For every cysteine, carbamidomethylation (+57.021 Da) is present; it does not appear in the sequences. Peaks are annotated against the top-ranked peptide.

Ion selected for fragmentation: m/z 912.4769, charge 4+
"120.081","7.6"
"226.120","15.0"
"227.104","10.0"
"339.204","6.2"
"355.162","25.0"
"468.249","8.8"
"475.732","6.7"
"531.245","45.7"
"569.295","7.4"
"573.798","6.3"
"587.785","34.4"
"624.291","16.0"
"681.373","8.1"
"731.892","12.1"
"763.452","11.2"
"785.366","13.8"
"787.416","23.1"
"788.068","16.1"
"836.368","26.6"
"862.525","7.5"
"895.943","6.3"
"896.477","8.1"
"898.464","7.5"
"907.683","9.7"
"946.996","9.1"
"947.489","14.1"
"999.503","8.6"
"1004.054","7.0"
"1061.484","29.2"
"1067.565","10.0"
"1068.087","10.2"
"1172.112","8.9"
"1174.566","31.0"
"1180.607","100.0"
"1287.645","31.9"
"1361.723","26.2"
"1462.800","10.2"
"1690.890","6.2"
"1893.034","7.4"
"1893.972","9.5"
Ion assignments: 763.45 -> y6, 862.53 -> y7, 1361.72 -> y11, 681.37 -> y11++, 1462.80 -> y12, 731.89 -> y12++, 1690.89 -> y14, 896.48 -> y15++, 947.00 -> y16++, 1067.57 -> y18++, 1180.61 -> y20++, 787.42 -> y20+++, 624.29 -> b5, 836.37 -> b7, 1061.48 -> b9, 531.25 -> b9++, 1174.57 -> b10, 587.79 -> b10++, 1287.65 -> b11, 1172.11 -> y20-NH3++, 226.12 -> internal PQ, 227.10 -> internal PE, 339.20 -> internal PQL, 355.16 -> internal PEQ, 468.25 -> internal IPEQ, 569.30 -> internal PEQIT, 947.49 -> y16++ M+1
Peptide call: MQHLNPDPQLIPEQITTDITPECLVSPRYLK
ID confidence: fairly high, 90%
Modifications: only the fixed ones
Chemical formula: C161H260N42O50S2
Theoretical neutral mass: 3645.8535 Da
Precursor error: +6.9 ppm
Bond coverage: 13 of 30
From protein: Fermitin family homolog 2 (FERMT2, Q96AC1)
Position in protein: 498-528
Protein's organism: Homo sapiens
Observed mass: 3645.878 Da
Order not shown by the fragments: M1-N5, P6-D7, P8-Q9, P12-E13, Q14-I15, D18-I19, P21-L24, S26-K31

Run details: Sample: Homo sapiens. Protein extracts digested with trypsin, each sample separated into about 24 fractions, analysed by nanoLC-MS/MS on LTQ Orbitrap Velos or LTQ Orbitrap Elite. Protein cleavage by trypsin. Fragment ions were generated by HCD.